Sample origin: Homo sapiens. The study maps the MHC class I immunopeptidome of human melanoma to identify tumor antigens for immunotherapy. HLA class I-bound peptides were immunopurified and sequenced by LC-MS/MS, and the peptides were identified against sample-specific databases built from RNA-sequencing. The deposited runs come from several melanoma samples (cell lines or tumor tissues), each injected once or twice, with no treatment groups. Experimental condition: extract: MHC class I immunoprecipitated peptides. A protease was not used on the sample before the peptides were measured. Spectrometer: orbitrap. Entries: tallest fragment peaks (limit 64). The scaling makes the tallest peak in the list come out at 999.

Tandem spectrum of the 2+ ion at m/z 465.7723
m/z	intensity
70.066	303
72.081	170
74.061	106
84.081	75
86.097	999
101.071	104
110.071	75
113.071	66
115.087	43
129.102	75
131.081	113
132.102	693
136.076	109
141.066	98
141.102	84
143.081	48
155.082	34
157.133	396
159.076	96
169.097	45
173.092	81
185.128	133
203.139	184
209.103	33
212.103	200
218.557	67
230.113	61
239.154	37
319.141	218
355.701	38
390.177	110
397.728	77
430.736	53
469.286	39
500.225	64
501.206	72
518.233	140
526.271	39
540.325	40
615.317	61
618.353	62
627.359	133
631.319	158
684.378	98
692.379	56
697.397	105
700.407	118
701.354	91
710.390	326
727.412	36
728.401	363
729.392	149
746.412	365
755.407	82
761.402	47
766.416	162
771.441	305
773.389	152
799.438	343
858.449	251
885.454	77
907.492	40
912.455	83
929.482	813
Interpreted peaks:
132.102,y1
203.139,y2
618.353,y6
746.412,y7
185.128,b2
469.286,b4
540.325,b5
627.359,b6
728.401,b7
799.438,b8
729.392,y7-NH3
710.390,b7-H2O
355.701,b7-H2O(2+)
157.133,a2
700.407,a7
771.441,a8
131.081,AS-CO internal
141.066,AS-H2O internal
155.082,TA-H2O internal
159.076,AS internal
173.092,TA internal
74.061,imm(T)
86.097,imm(L/I)
101.071,imm(Q)
Peptide: ALQRASTAL (0.99)
Precursor mass error: +0.7 ppm | Explained intensity: 54% | Protein: Nucleoprotein TPR (TPR, P12270) | Protein positions: 1050-1058 | Organism: Homo sapiens | Order not shown by the fragments: A1-L2